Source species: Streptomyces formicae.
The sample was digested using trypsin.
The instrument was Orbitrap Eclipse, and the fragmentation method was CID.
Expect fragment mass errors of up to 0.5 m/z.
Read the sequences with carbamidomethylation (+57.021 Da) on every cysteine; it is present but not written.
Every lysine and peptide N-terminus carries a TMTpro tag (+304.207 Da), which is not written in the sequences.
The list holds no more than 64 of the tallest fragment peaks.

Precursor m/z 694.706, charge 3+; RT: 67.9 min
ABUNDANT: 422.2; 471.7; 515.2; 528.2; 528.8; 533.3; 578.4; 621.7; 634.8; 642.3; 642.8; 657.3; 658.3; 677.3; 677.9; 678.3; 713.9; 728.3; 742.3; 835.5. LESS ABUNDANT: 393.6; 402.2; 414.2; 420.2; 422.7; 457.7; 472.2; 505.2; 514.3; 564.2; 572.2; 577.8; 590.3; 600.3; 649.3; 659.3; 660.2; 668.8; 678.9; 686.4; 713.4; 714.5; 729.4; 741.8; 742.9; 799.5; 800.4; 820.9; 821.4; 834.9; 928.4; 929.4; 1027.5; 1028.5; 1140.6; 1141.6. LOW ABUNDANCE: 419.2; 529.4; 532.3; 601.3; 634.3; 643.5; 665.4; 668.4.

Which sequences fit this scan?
{"SGEAHGVLVEAAGWPAAR": "very strong"}

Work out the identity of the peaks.
b5^2+ 393.6, y4 414.2, b6^2+ 422.2, b7^2+ 471.7, y10^2+ 514.3, b8^2+ 528.2, b9^2+ 577.8, y5 600.3, y5 isotope 601.3, b10^2+ 642.8, b4 or y13^2+ 649.3, y6 657.3, b11-18^2+ 668.8, b11^2+ 678.3, b12^2+ 713.9, y7 728.3, y7 isotope 729.4, b13^2+ 742.3, y8 799.5, b14^2+ 834.9, y9 928.4, y10 1027.5, y10 isotope 1028.5, y11 1140.6

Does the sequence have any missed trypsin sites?
No site was missed.

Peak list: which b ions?
b5, b6, b7, b8, b9, b10, b11, b12, b13 and b14.